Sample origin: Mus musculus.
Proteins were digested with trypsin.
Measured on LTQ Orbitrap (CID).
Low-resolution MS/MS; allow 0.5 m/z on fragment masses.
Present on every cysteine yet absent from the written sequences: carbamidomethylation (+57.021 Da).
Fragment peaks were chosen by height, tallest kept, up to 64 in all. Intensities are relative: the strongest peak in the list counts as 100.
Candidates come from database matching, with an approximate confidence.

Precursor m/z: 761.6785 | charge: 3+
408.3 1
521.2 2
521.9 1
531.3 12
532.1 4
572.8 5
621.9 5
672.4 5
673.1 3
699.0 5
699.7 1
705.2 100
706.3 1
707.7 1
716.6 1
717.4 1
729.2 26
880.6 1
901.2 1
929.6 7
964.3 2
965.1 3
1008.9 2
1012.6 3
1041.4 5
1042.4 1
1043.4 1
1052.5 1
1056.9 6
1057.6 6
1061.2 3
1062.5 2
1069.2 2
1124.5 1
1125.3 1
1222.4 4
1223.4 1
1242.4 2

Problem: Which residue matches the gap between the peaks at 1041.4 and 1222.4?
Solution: Spacing 181.0 -> threonine (T) with phosphorylation, residue mass 181.0.

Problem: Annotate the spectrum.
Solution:
y9++ 531.3
y10+ +T[Phospho] 1242.4
y10++ 621.9
y16++ 929.6
y17++ +A 965.1
y18++ +S 1008.9
y19++ +P 1056.9
y19+++ 705.2
b11+ 1041.4
b12+ +T[Phospho] 1222.4
b19++ 1012.6
y10-H3PO4++ 572.8
b12-H3PO4+ 1124.5
b11+ iso1 1042.4
b12+ iso1 1223.4

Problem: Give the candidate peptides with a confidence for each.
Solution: GLPSAGSKEDVT[Phospho]PPLS[Phospho]PDDLK
Estimated probability: 98%
Also possible: none

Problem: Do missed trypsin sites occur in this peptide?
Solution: 1 (after K8).